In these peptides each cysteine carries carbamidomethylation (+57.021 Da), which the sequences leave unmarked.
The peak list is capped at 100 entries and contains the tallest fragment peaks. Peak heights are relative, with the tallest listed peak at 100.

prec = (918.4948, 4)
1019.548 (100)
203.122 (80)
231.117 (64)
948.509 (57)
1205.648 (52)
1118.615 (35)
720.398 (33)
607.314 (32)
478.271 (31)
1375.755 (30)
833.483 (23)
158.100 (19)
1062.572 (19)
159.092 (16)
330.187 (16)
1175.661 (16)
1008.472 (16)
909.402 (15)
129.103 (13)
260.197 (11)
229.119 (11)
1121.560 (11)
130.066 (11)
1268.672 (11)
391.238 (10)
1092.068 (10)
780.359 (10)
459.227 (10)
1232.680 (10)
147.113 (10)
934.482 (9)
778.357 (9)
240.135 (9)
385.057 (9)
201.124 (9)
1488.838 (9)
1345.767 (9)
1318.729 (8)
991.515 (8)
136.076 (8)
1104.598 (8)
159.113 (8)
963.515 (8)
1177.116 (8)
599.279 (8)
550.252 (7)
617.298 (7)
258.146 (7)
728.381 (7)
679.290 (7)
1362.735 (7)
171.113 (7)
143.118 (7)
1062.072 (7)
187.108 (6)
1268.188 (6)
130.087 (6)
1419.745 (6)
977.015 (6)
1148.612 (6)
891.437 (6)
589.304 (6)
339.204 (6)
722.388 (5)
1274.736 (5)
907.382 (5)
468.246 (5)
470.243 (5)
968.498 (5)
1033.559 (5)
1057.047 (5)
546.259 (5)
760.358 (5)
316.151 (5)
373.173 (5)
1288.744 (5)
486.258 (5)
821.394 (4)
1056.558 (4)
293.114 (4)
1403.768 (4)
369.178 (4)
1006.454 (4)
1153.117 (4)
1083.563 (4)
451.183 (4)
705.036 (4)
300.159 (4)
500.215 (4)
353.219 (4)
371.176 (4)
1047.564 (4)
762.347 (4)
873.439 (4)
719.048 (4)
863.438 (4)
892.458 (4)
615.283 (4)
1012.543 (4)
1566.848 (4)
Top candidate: MVVESAYEVIKLKGYTNWAIGLSVADLIESMLK
How sure: confident
Theoretical neutral mass: 3669.9402 Da
Species: Homo sapiens
Precursor neutral mass: 3669.950 Da
Order not shown by the fragments: M1-V2, K11-L12, K13-N17, W18-A19
Peak assignments: 147.11: y1 +K, 260.20: y2 +L, 391.24: y3 +M, 478.27: y4 +S, 607.31: y5 +E, 720.40: y6 +I, 833.48: y7 +L, 948.51: y8 +D, 1019.55: y9 +A, 1118.62: y10 +V, 1205.65: y11 +S, 1318.73: y12 +L, 1375.76: y13 +G, 1488.84: y14 +I, 231.12: b2 +MV, 330.19: b3 +V, 459.23: b4 +E, 546.26: b5 +S, 617.30: b6 +A, 780.36: b7 +Y, 909.40: b8 +E, 1008.47: b9 +V, 1121.56: b10 +I, 1362.74: b12 +KL, 963.52: b17²⁺, 1092.07: b19²⁺ +WA, 728.38: b19³⁺, 1148.61: b20²⁺ +I, 1177.12: b21²⁺ +G, 1419.75: b26²⁺, 129.10: y1-H2O, 130.09: y1-NH3, 589.30: y5-H2O, 762.35: b7-H2O, 1083.56: b19-NH3²⁺, 1268.67: b23-NH3²⁺, 203.12: a2, 143.12: int IG-CO, 159.11: int SV-CO, 171.11: int IG, 187.11: int SV, 201.12: int LS, 229.12: int VE, 240.14: int GLS-H2O, 258.15: int GLS, 293.11: int YE, 300.16: int ADL, 316.15: int VES, 373.17: int SVAD, 451.18: int ESAY, 136.08: Y immonium, 159.09: W immonium

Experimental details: The sample was obtained from Homo sapiens. Protease for the digest: trypsin. For these spectra the fragmentation method was HCD.